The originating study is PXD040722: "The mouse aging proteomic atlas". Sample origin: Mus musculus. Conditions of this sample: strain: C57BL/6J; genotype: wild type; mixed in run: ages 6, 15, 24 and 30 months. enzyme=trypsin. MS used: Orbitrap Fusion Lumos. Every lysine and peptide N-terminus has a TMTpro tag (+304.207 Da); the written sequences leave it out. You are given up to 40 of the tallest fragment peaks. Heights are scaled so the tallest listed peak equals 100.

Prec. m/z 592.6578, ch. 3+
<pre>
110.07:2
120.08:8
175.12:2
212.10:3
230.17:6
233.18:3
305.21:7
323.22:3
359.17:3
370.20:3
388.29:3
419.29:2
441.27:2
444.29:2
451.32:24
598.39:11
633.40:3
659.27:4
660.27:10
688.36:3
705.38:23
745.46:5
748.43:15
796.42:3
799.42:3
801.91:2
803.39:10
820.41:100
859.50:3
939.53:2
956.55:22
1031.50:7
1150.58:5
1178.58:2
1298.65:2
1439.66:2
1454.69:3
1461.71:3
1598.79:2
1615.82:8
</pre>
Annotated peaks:
imm F	120.08
PN internal	212.10
whole tag	305.21
PNF internal	359.17
y_1	451.32
y_2	598.39
b_3-NH3	688.36
b_3	705.38
y_3	745.46
b_4-NH3	803.39
b_4	820.41
y_4	859.50
y_5-NH3	939.53
y_5	956.55
b_6	1031.50
a_7	1150.58
b_7	1178.58
ID: REDDPNFFK (confidence 99%)
Intensity explained: 73%
Bonds covered: 6 of 8
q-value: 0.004
Protein match: Glutamate dehydrogenase 1, mitochondrial (Glud1, P26443)
Residues: 60-68
Protein's organism: Mus musculus